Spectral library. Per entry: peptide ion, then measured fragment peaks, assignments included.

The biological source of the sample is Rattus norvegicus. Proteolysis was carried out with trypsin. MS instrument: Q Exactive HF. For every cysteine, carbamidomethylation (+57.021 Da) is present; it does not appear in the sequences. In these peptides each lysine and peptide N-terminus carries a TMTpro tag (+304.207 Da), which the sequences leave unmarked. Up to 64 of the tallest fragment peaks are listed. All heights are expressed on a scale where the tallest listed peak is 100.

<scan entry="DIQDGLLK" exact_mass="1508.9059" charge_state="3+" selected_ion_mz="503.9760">
<ms2>
  <Peak mz="110.07" intensity="9"/>
  <Peak mz="143.12" intensity="5"/>
  <Peak mz="145.06" intensity="2" ann="internal DG-CO"/>
  <Peak mz="159.09" intensity="5"/>
  <Peak mz="166.06" intensity="2"/>
  <Peak mz="173.06" intensity="3" ann="internal DG"/>
  <Peak mz="175.12" intensity="3"/>
  <Peak mz="199.07" intensity="2"/>
  <Peak mz="199.18" intensity="2"/>
  <Peak mz="227.07" intensity="5"/>
  <Peak mz="230.17" intensity="8"/>
  <Peak mz="232.18" intensity="2"/>
  <Peak mz="233.18" intensity="3"/>
  <Peak mz="235.12" intensity="4"/>
  <Peak mz="240.13" intensity="2"/>
  <Peak mz="244.09" intensity="6" ann="internal QD"/>
  <Peak mz="244.16" intensity="2"/>
  <Peak mz="284.09" intensity="2"/>
  <Peak mz="286.14" intensity="2" ann="internal DGL"/>
  <Peak mz="305.21" intensity="9" ann="whole tag"/>
  <Peak mz="323.23" intensity="2"/>
  <Peak mz="340.15" intensity="3"/>
  <Peak mz="348.26" intensity="7"/>
  <Peak mz="351.17" intensity="2"/>
  <Peak mz="357.18" intensity="2" ann="internal IQD"/>
  <Peak mz="376.25" intensity="49"/>
  <Peak mz="388.29" intensity="4"/>
  <Peak mz="393.28" intensity="7"/>
  <Peak mz="406.21" intensity="2"/>
  <Peak mz="406.72" intensity="6"/>
  <Peak mz="419.24" intensity="3"/>
  <Peak mz="420.24" intensity="60" ann="b1"/>
  <Peak mz="450.32" intensity="5"/>
  <Peak mz="451.32" intensity="100" ann="y1"/>
  <Peak mz="461.30" intensity="2"/>
  <Peak mz="476.32" intensity="20"/>
  <Peak mz="488.28" intensity="5"/>
  <Peak mz="532.32" intensity="2"/>
  <Peak mz="533.33" intensity="56" ann="b2"/>
  <Peak mz="550.35" intensity="16"/>
  <Peak mz="563.40" intensity="4"/>
  <Peak mz="564.40" intensity="82" ann="y2"/>
  <Peak mz="633.39" intensity="3" ann="a3"/>
  <Peak mz="634.36" intensity="2"/>
  <Peak mz="661.38" intensity="27" ann="b3"/>
  <Peak mz="674.36" intensity="5"/>
  <Peak mz="675.37" intensity="11"/>
  <Peak mz="677.49" intensity="5" ann="y3"/>
  <Peak mz="678.41" intensity="3"/>
  <Peak mz="734.51" intensity="5" ann="y4"/>
  <Peak mz="759.38" intensity="3" ann="b4-NH3"/>
  <Peak mz="763.40" intensity="2"/>
  <Peak mz="776.41" intensity="28" ann="b4"/>
  <Peak mz="805.44" intensity="2" ann="a5"/>
  <Peak mz="812.42" intensity="6"/>
  <Peak mz="816.41" intensity="5" ann="b5-NH3"/>
  <Peak mz="832.43" intensity="4"/>
  <Peak mz="833.43" intensity="99" ann="b5"/>
  <Peak mz="849.54" intensity="5" ann="y5"/>
  <Peak mz="851.51" intensity="2"/>
  <Peak mz="900.51" intensity="4"/>
  <Peak mz="909.48" intensity="10"/>
  <Peak mz="918.52" intensity="11" ann="a6"/>
  <Peak mz="946.52" intensity="15" ann="b6"/>
</ms2>
</scan>
Estimated confidence: firm, 99%